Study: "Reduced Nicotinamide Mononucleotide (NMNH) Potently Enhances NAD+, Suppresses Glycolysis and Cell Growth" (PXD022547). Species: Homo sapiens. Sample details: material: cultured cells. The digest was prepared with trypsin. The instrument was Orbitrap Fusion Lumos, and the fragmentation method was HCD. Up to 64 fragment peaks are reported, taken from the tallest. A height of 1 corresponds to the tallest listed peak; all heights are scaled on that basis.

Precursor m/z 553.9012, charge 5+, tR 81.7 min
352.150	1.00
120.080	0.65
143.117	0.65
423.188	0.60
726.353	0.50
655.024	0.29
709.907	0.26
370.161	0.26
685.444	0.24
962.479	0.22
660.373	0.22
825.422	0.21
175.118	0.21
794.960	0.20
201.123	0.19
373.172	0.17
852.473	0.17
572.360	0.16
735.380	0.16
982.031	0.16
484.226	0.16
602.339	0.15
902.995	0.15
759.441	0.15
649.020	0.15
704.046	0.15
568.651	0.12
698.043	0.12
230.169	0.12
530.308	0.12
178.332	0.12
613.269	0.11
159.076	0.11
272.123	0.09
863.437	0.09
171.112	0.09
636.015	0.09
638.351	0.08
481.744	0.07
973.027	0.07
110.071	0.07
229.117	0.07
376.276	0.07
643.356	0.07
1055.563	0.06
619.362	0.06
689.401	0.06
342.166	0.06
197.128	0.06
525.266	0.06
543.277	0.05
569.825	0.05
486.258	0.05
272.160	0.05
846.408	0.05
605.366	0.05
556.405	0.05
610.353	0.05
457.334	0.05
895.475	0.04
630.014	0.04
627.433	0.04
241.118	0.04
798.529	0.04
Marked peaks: imm H 110.071 | imm F 120.080 | a2 143.117 | int. TG 159.076 | b2 171.112 | y1 175.118 | int. DL-28 201.123 | int. DL 229.117 | intact tag 230.169 | int. GVD 272.123 | b3 272.160 | int. TGVD 373.172 | int. VK(tmt) 457.334 | y8^2 481.744 | y4 484.226 | b6-18 525.266 | y12^3 530.308 | b6 543.277 | int. VVK(tmt) 556.405 | y13^3 568.651 | y14^3 602.339 | y5 613.269 | y15^3 636.015 | b7-18 638.351 | y16^3 655.024 | y9^2 660.373 | y17^3 704.046 | y10^2 709.907 | y6 726.353 | y11^2 759.441 | y12^2 794.960 | y7 825.422 | y13^2 852.473 | y14^2 902.995 | y8 962.479 | y16-18^2 973.027 | y16^2 982.031 | y17^2 1055.563
Possible peptides:
1. GITGVDLFGTTDAVVK(tmt)HVLEGHDR (0.99)
Modifications: a TMT 6/10/11-plex tag on K16 | Calculated monoisotopic mass: 2764.4711 Da | Residues the ladder does not order: G1-I2, G4-D6, G21-D23